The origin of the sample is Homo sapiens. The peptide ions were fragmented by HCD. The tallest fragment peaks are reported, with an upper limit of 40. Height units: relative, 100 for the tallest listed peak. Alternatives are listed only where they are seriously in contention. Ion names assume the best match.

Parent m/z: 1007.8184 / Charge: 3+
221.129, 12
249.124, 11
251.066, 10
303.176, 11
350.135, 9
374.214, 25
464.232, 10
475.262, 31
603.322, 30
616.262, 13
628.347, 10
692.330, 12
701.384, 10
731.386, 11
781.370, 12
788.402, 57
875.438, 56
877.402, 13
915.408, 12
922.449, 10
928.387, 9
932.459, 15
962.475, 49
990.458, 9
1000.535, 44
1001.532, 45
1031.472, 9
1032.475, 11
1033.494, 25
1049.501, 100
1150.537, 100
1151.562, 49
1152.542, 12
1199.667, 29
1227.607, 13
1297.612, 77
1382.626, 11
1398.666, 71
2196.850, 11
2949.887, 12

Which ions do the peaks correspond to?
ion	m/z
y2 +QR	303.176
y3 +A	374.214
y4 +T	475.262
y5 +Q	603.322
y6 +Q	731.386
y7 +G	788.402
y8 +S	875.438
y9 +S	962.475
y10 +S	1049.501
y11 +T	1150.537
y12 +F	1297.612
y13 +T	1398.666
b9	877.402
b11 +GV	1033.494
b14 +FSD	1382.626
y10-18	1031.472
y10-17	1032.475
internal TF-28	221.129
internal TF	249.124
internal DYA	350.135

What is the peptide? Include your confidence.
TPGSGKDYAGVFSDAGLTFTSSSGQQTAQR
Confidence: 99%

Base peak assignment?
mz=1049.501; ion=y10; description=the last 10 residues (SSSGQQTAQR), charge 1+

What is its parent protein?
Complement C3 (C3, P01024), residues 628 to 657.

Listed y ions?
y2, y3, y4, y5, y6, y7, y8, y9, y10, y11, y12 and y13.

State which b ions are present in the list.
b9, b11 and b14.